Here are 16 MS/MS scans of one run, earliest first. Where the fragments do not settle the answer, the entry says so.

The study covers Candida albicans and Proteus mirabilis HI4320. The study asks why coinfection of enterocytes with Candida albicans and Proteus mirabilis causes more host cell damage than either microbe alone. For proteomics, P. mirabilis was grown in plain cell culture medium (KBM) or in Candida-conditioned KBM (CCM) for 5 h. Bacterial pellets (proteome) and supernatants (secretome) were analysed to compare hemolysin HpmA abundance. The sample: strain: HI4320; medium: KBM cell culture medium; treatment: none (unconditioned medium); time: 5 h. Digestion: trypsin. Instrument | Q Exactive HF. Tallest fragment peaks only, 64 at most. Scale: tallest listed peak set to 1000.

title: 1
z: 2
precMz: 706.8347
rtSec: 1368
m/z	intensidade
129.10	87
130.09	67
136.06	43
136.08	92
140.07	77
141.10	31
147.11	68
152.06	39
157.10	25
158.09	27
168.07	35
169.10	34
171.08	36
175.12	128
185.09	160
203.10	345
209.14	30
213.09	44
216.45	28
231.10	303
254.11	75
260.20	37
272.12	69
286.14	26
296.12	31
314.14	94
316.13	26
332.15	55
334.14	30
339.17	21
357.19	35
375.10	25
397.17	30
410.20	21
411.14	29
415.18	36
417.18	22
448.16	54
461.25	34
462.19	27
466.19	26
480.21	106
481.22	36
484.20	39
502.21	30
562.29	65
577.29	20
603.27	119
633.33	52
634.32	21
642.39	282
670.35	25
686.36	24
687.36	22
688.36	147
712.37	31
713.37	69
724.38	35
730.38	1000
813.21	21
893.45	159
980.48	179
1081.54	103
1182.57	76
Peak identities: 136.08 (immonium Y), 141.10 (internal PA-CO), 158.09 (y1-NH3), 169.10 (internal PA), 175.12 (y1), 203.10 (a2), 213.09 (b2-H2O), 231.10 (b2), 314.14 (b3-H2O), 332.15 (b3), 357.19 (y4-NH3), 415.18 (b4-H2O), 461.25 (y5), 502.21 (b5-H2O), 562.29 (y6), 633.33 (y7), 712.37 (y8-H2O), 713.37 (y8-NH3), 730.38 (y8), 893.45 (y9), 980.48 (y10), 1081.54 (y11), 1182.57 (y12)
Putative IDs:
1. TETTSYPATSAGAR [secure, 99%]
Chemical formula: C58H93N17O24
Theoretical neutral mass: 1411.6579 Da
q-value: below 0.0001
Residues whose order the peaks leave open: T1-E2, S10-A13

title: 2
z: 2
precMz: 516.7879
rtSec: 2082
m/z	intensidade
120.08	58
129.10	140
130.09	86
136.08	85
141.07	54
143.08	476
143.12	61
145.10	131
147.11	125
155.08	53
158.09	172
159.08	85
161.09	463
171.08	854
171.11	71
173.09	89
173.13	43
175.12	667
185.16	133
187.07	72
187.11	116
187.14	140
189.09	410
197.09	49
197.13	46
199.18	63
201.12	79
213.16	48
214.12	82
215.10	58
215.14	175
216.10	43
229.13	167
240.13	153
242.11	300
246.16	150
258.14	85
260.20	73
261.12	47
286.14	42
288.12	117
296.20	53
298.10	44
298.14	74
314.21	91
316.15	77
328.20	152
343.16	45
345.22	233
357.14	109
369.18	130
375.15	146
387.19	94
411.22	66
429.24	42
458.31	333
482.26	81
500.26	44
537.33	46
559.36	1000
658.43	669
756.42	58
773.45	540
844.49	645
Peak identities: 143.12 (internal VA-CO), 145.10 (internal TA-CO), 155.08 (internal TA-H2O), 158.09 (y1-NH3), 159.08 (internal AD-CO), 161.09 (a2), 171.08 (b2-H2O), 171.11 (internal VA), 173.09 (internal TA), 173.13 (internal VT-CO), 175.12 (y1), 185.16 (internal IV-CO), 187.07 (internal AD), 187.11 (internal DV-CO), 187.14 (internal TI-CO), 189.09 (b2), 197.13 (internal TI-H2O), 201.12 (internal VT), 213.16 (internal IV), 215.10 (internal DV), 215.14 (internal TI), 229.13 (y2-NH3), 242.11 (b3-H2O), 246.16 (y2), 286.14 (internal ADV), 288.12 (internal TAD), 296.20 (internal VTI-H2O), 298.14 (internal DVT-H2O), 314.21 (internal VTI), 316.15 (internal DVT), 328.20 (y3-NH3), 345.22 (y3), 357.14 (b4-H2O), 375.15 (b4), 387.19 (internal TADV), 429.24 (internal DVTI), 458.31 (y4), 559.36 (y5), 658.43 (y6), 756.42 (y7-NH3), 773.45 (y7), 844.49 (y8)
Putative IDs:
1. STADVTIVAR [secure, 99%]
Chemical formula: C43H77N13O16
Theoretical neutral mass: 1031.5611 Da
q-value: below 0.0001
Residues whose order the peaks leave open: S1-T2

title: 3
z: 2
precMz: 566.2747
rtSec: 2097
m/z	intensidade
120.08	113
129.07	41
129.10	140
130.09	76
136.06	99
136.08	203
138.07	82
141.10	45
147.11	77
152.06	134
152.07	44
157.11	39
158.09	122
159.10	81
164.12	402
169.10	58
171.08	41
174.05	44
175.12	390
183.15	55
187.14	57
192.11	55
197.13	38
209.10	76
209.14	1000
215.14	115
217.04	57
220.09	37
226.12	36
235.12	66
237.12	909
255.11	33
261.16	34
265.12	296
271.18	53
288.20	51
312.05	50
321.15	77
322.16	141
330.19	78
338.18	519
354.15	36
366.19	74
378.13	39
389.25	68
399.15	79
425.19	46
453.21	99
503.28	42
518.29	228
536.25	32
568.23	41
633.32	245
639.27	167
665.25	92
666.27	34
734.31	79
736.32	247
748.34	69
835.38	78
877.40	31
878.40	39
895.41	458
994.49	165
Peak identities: 120.08 (immonium F), 157.11 (y1-H2O), 158.09 (y1-NH3), 175.12 (y1), 209.14 (a2), 271.18 (y2-NH3), 288.20 (y2), 366.19 (b3-H2O), 378.13 (internal FDD), 389.25 (y3), 518.29 (y4), 633.32 (y5), 748.34 (y6), 877.40 (y7-H2O), 878.40 (y7-NH3), 895.41 (y7), 994.49 (y8)
Putative IDs:
1. HVFDDETLR [secure, 99%]
Chemical formula: C49H74N14O17
Theoretical neutral mass: 1130.5356 Da
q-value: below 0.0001
Residues whose order the peaks leave open: none

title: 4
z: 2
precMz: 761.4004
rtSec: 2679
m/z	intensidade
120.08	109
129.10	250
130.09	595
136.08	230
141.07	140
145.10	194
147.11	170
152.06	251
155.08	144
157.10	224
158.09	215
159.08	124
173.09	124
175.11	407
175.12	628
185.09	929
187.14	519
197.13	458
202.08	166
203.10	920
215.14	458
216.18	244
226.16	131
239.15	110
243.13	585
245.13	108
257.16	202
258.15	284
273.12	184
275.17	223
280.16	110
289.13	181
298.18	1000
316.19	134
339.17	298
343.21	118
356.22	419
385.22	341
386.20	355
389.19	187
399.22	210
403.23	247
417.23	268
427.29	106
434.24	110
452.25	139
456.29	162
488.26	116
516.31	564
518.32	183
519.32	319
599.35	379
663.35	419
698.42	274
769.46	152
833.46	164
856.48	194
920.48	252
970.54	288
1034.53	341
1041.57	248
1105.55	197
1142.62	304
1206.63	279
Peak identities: 129.10 (y1-H2O), 130.09 (y1-NH3), 141.07 (internal SA-H2O), 145.10 (internal TA-CO), 147.11 (y1), 155.08 (internal TA-H2O), 159.08 (internal SA), 173.09 (internal TA), 175.11 (a2), 185.09 (b2-H2O), 187.14 (internal TI-CO), 197.13 (internal TI-H2O), 202.08 (internal NS), 203.10 (b2), 215.14 (internal TI), 257.16 (y2-H2O), 258.15 (y2-NH3), 273.12 (internal ANS), 275.17 (y2), 298.18 (b3-H2O), 316.19 (b3), 385.22 (y3-H2O), 386.20 (y3-NH3), 399.22 (b4-H2O), 403.23 (y3), 417.23 (b4), 516.31 (y4), 599.35 (y5-CH4SO), 663.35 (y5), 698.42 (y6-CH4SO), 769.46 (y7-CH4SO), 833.46 (y7), 920.48 (y8), 970.54 (y9-CH4SO), 1034.53 (y9), 1041.57 (y10-CH4SO), 1142.62 (y11-CH4SO), 1206.63 (y11)
Putative IDs:
1. TTITANSAVM(ox)LQQK [secure, 99%]
Chemical formula: C63H112N18O23S
Theoretical neutral mass: 1520.7868 Da
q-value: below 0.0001
Residues whose order the peaks leave open: A8-V9

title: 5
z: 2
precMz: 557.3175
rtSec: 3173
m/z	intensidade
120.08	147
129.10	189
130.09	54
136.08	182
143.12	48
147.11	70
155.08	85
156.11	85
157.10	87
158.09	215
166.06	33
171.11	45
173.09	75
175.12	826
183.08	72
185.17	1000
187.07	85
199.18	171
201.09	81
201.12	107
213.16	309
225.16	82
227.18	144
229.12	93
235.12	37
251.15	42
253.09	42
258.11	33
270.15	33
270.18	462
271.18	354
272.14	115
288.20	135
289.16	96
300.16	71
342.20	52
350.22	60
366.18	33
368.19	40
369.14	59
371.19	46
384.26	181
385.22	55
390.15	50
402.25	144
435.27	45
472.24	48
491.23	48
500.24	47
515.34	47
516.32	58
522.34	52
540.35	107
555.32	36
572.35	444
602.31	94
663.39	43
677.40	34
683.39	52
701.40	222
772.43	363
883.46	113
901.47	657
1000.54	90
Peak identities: 143.12 (internal GL-CO), 158.09 (y1-NH3), 171.11 (internal GL), 173.09 (internal EA-CO), 175.12 (y1), 183.08 (internal EA-H2O), 185.17 (a2), 187.07 (internal EG), 199.18 (internal LI-CO), 201.09 (internal EA), 201.12 (internal VE-CO), 213.16 (b2), 227.18 (internal LI), 229.12 (internal VE), 258.11 (internal AEG), 272.14 (y2-NH3), 289.16 (y2), 300.16 (internal VEA), 342.20 (b3), 371.19 (internal AEGL), 385.22 (y3-NH3), 402.25 (y3), 555.32 (y5-NH3), 572.35 (y5), 683.39 (y6-H2O), 701.40 (y6), 772.43 (y7), 883.46 (y8-H2O), 901.47 (y8), 1000.54 (y9)
Putative IDs:
1. LVEAEGLINR [secure, 99%]
Chemical formula: C48H84N14O16
Theoretical neutral mass: 1112.6190 Da
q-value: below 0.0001
Residues whose order the peaks leave open: G6-L7

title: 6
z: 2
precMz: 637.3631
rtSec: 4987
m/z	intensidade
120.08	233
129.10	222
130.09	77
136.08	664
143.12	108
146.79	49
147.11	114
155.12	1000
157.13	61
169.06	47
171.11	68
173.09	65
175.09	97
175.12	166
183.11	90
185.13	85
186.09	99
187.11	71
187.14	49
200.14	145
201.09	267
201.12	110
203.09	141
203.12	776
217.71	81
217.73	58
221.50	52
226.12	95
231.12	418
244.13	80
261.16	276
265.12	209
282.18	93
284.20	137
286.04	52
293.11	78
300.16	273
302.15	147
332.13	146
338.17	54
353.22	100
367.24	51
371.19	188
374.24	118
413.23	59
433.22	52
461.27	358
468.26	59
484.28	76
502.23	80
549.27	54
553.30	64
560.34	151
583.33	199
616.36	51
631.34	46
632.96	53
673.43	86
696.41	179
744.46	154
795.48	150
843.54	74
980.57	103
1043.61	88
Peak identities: 129.10 (y1-H2O), 130.09 (y1-NH3), 147.11 (y1), 203.12 (a2), 231.12 (b2), 244.13 (y2-NH3), 261.16 (y2), 284.20 (internal VAI), 300.16 (internal AEV), 302.15 (b3), 332.13 (internal MAE), 371.19 (internal AEVA), 374.24 (y3), 461.27 (y4), 560.34 (y5), 673.43 (y6), 744.46 (y7), 843.54 (y8), 1043.61 (y10)
Putative IDs:
1. VMAEVAIVSLNK [secure, 99%]
Chemical formula: C56H100N14O17S
Theoretical neutral mass: 1272.7112 Da
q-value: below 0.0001
Residues whose order the peaks leave open: V1-M2

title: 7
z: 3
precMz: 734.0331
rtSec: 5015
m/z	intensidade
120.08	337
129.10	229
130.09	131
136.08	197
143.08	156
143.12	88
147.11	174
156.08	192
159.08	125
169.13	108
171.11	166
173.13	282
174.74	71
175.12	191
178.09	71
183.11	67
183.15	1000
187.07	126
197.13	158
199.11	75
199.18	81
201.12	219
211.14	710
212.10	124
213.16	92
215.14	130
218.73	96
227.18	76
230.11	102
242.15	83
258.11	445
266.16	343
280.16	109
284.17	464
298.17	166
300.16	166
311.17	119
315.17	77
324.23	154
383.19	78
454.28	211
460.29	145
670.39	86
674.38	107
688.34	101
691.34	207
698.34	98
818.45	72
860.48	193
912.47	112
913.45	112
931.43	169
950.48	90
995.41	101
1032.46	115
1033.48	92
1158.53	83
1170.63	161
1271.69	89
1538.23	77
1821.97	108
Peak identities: 120.08 (immonium F), 129.10 (y1-H2O), 130.09 (y1-NH3), 136.08 (immonium Y), 147.11 (y1), 173.13 (a2), 183.11 (b2-H2O), 201.12 (b2), 266.16 (y2-H2O), 280.16 (b3-H2O), 284.17 (y2), 298.17 (b3), 324.23 (internal PLL), 454.28 (y4), 698.34 (y6)
Putative IDs:
1. LSPLLAM(ox)YHAQNFEDAVHK [probable, 90%]
Chemical formula: C99H150N26O29S
Theoretical neutral mass: 2199.0783 Da
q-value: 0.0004
Residues whose order the peaks leave open: L1-S2, L4-F13, E14-D15, A16-V17

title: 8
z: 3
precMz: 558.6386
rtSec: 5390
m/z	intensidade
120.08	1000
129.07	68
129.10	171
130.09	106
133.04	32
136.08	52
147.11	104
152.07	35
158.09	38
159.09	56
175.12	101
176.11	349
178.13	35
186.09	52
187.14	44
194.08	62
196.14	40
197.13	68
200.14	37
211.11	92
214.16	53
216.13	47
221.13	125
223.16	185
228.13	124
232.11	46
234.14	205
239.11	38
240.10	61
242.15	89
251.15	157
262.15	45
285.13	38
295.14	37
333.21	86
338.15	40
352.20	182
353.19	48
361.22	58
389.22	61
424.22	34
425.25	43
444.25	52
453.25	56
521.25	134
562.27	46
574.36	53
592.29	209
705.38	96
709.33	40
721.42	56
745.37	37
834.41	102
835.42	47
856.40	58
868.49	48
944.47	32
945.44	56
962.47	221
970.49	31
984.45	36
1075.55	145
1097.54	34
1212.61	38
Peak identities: 120.08 (immonium F), 129.10 (y1-H2O), 130.09 (y1-NH3), 147.11 (y1), 200.14 (a2), 211.11 (b2-NH3), 216.13 (y2-H2O), 228.13 (b2), 234.14 (y2), 333.21 (y3), 338.15 (internal AEH), 361.22 (y6++), 389.22 (internal FIQ), 444.25 (y4-NH3), 574.36 (y5), 721.42 (y6), 868.49 (y7)
Putative IDs:
1. VQQLAEHFFIQVSK [secure, 99%]
Chemical formula: C78H120N20O21
Theoretical neutral mass: 1672.8937 Da
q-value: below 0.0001
Residues whose order the peaks leave open: V1-Q2, Q3-H7, I10-Q11
Probably mixed in: FTTIHIQELAC(cam)VSR (3+), giving 175.12 (y1), 262.15 (y2), 521.25 (y4), 592.29 (y5), 705.38 (y6), 962.47 (y8), 1075.55 (y9), 1212.61 (y10)

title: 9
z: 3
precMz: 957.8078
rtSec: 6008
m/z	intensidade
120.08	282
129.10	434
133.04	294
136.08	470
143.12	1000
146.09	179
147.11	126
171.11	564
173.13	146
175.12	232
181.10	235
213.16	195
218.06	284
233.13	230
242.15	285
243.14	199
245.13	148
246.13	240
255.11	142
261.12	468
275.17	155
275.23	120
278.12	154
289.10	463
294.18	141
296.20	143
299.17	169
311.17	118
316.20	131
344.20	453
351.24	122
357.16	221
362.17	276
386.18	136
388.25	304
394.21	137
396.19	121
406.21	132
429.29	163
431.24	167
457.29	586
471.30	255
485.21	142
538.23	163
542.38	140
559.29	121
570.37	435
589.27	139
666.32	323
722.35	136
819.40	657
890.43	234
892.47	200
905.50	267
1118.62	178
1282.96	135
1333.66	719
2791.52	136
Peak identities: 120.08 (immonium F), 129.10 (y1-H2O), 133.04 (immonium C(cam)), 136.08 (immonium Y), 143.12 (a2), 147.11 (y1), 171.11 (b2), 242.15 (b3), 289.10 (internal AGC(cam)), 294.18 (y2), 299.17 (b4), 362.17 (internal TPY), 406.21 (internal YNK), 431.24 (y3), 538.23 (internal PYYN), 559.29 (y4), 666.32 (internal PYYNK), 722.35 (y5), 892.47 (y7), 1333.66 (y11)
Putative IDs:
1. GIAGC(cam)LTVTPYYNKPSQEGLYQHFK [probable, 90%]
Chemical formula: C131H195N33O38S
Theoretical neutral mass: 2870.4062 Da
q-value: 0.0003
Residues whose order the peaks leave open: G1-I2, C5-K14, P15-E18, G19-L20

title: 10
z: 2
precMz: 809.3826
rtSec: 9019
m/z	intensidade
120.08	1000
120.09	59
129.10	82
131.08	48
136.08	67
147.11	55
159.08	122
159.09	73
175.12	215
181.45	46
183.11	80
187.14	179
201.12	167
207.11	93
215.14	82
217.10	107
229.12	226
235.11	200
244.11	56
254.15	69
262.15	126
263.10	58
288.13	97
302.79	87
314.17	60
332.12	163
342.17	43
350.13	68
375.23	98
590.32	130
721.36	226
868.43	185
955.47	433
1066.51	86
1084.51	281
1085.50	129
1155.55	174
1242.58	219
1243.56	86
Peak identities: 120.08 (immonium F), 131.08 (internal SA-CO), 159.08 (internal SA), 175.12 (y1), 201.12 (a2), 207.11 (internal FS-CO), 217.10 (internal FS-H2O), 229.12 (b2), 235.11 (internal FS), 262.15 (y2), 263.10 (internal DF), 332.12 (internal DFS-H2O), 350.13 (internal DFS), 375.23 (y3), 590.32 (y5), 721.36 (y6), 868.43 (y7), 955.47 (y8), 1066.51 (y9-H2O), 1084.51 (y9), 1155.55 (y10), 1242.58 (y11)
Putative IDs:
1. LDFSAESFMSQISR [secure, 99%]
Chemical formula: C70H108N18O24S
Theoretical neutral mass: 1616.7505 Da
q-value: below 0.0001
Residues whose order the peaks leave open: L1-D2, S10-Q11

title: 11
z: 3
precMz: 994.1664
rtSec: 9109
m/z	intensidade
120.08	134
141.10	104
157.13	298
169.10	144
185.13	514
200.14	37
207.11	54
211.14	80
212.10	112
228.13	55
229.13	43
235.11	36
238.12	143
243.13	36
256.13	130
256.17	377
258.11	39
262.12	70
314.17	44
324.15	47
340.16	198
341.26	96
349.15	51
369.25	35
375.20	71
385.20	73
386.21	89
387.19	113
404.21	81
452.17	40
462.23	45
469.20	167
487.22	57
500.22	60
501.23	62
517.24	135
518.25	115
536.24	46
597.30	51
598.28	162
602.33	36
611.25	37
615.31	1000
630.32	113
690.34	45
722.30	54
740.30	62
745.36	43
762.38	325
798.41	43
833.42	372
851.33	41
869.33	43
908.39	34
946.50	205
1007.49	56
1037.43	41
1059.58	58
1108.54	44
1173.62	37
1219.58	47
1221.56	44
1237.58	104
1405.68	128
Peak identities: 120.08 (immonium F), 141.10 (internal PA-CO), 157.13 (a2), 169.10 (internal PA), 185.13 (b2), 200.14 (internal NL-CO), 207.11 (internal SF-CO), 212.10 (internal PN), 228.13 (internal NL), 235.11 (internal SF), 238.12 (internal PAS-H2O), 243.13 (internal IE), 256.13 (internal PAS), 256.17 (b3), 258.11 (internal QE), 262.12 (internal FN), 314.17 (internal AIE), 340.16 (internal PNQ), 341.26 (a4), 349.15 (internal SFN), 369.25 (b4), 375.20 (internal FNL), 386.21 (y3-H2O), 387.19 (y3-NH3), 404.21 (y3), 462.23 (internal SFNL), 469.20 (internal PNQE), 501.23 (y4-NH3), 517.24 (internal PASFN), 518.25 (y4), 597.30 (y5-H2O), 598.28 (y5-NH3), 615.31 (y5), 630.32 (internal PASFNL), 745.36 (y6-NH3), 762.38 (y6), 833.42 (y7), 946.50 (y8), 1007.49 (b9), 1059.58 (y9), 1108.54 (b10), 1173.62 (y10), 1219.58 (b11-H2O), 1237.58 (b11), 1405.68 (b13)
Putative IDs:
1. LAAIEGEWHTEPAPASFNLIAFPNQEK [secure, 99%]
Chemical formula: C137H202N34O41
Theoretical neutral mass: 2979.4767 Da
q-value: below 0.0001
Residues whose order the peaks leave open: L1-A2, E5-H9, P12-A13, P14-F17, Q25-K27

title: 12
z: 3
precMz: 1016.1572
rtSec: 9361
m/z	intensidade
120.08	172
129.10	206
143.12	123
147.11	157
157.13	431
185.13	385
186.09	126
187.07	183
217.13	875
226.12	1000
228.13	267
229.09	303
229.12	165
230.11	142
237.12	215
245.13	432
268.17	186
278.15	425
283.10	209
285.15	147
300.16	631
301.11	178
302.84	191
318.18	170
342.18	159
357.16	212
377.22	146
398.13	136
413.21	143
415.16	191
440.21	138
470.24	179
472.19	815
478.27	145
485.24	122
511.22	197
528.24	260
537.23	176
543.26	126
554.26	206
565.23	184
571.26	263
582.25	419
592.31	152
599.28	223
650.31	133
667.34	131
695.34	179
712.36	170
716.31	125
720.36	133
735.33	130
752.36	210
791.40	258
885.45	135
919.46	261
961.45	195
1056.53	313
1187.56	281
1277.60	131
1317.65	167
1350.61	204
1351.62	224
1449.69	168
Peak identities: 120.08 (immonium F), 129.10 (y1-H2O), 147.11 (y1), 157.13 (a2), 185.13 (b2), 268.17 (internal GIP), 278.15 (y2), 285.15 (internal NIG), 300.16 (b3), 301.11 (internal DAN), 342.18 (internal NNI), 357.16 (internal PQM), 377.22 (y3), 413.21 (internal ANNI), 415.16 (internal DANN), 470.24 (internal PFPQ), 472.19 (internal PQMD), 478.27 (y4), 485.24 (b5), 571.26 (internal PQMDV), 582.25 (b6-NH3), 592.31 (y5), 599.28 (b6), 695.34 (b7-NH3), 712.36 (b7), 716.31 (internal PFPQMD), 720.36 (y6), 752.36 (b8-NH3), 791.40 (y7), 919.46 (y8), 1056.53 (y9), 1187.56 (y10), 1350.61 (y11), 1351.62 (y11 iso1), 1449.69 (y12)
Putative IDs:
1. ALDANNIGIPFPQMDVYMHQAQNTVMK [secure, 99%]
Chemical formula: C133H208N36O40S3
Theoretical neutral mass: 3045.4511 Da
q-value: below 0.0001
Residues whose order the peaks leave open: A1-L2, A4-N5, G8-D15

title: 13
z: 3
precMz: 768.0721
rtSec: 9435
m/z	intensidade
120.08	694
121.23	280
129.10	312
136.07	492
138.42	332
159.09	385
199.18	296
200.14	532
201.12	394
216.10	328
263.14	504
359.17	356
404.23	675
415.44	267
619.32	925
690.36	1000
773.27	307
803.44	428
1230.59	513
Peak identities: 120.08 (immonium F), 129.10 (y1-H2O), 159.09 (immonium W), 200.14 (y2-H2O), 201.12 (y2-NH3), 216.10 (internal SQ), 404.23 (y3), 690.36 (y6), 803.44 (y7), 1230.59 (b13)
Putative IDs:
1. AGETFLFHAAAGGVGLIASQWAK [uncertain, 60%]
2. anything else [uncertain, 40%]

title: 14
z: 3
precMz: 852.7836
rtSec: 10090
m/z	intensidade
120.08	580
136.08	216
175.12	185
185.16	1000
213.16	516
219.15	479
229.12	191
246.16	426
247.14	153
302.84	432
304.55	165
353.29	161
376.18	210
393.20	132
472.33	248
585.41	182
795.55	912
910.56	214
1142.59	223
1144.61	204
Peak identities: 120.08 (immonium F), 136.08 (immonium Y), 175.12 (y1), 185.16 (a2), 213.16 (b2), 229.12 (internal LD), 376.18 (internal LDF), 472.33 (y4), 585.41 (y5), 795.55 (y7), 910.56 (y8)
Putative IDs:
1. LVLDFYPSHAATSEDDPLLALLR [probable, 90%]
Chemical formula: C117H182N28O36
Theoretical neutral mass: 2555.3272 Da
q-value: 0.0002
Residues whose order the peaks leave open: L1-V2, L3-D15, P17-L18, A20-L22

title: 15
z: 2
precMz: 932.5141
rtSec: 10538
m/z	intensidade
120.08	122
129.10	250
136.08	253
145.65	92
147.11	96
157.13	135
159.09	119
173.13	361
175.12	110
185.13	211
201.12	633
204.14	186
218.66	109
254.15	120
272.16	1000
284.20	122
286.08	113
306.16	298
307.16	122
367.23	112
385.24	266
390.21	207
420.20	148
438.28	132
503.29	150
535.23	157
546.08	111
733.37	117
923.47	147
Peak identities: 129.10 (y1-H2O), 136.08 (immonium Y), 147.11 (y1), 157.13 (internal LA-CO), 159.09 (immonium W), 173.13 (a2), 185.13 (internal LA), 201.12 (b2), 204.14 (y2), 254.15 (b3-H2O), 272.16 (b3), 284.20 (internal ALV), 367.23 (b4-H2O), 385.24 (b4), 390.21 (y3), 503.29 (y4), 923.47 (y7)
Putative IDs:
1. SLALVALTTAYQELWGK [secure, 99%]
Chemical formula: C87H138N20O25
Theoretical neutral mass: 1863.0142 Da
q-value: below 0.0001
Residues whose order the peaks leave open: S1-L2, V5-A10, Y11-E13

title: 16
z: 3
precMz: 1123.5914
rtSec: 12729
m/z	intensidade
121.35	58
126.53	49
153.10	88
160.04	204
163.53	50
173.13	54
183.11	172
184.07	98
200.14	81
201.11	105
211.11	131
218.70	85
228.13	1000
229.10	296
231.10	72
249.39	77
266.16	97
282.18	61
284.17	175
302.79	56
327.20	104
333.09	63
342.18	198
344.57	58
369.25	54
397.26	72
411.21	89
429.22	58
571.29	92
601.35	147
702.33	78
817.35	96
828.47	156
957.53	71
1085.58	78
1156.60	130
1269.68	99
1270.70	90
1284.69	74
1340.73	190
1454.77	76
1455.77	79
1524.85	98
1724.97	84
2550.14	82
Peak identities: 200.14 (a2), 201.11 (internal PM-CO), 211.11 (b2-NH3), 228.13 (b2), 229.10 (internal PM), 231.10 (internal TE), 266.16 (y2-H2O), 284.17 (y2), 327.20 (b3), 342.18 (internal PML), 397.26 (y3), 429.22 (internal PMLS), 571.29 (internal PMLSAA), 601.35 (y5), 828.47 (y8), 957.53 (y9), 1085.58 (y10), 1156.60 (y11), 1269.68 (y12), 1340.73 (y13), 1524.85 (y15), 1724.97 (y17)
Putative IDs:
1. LNVPMLSAAMDTVTEASLAIALAQEGGIGFIHK [probable, 90%]
Chemical formula: C149H246N38O46S2
Theoretical neutral mass: 3367.7520 Da
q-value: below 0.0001
Residues whose order the peaks leave open: L1-N2, P4-A16, S17-L18, A19-I20, G26-I28, G29-F30, H32-K33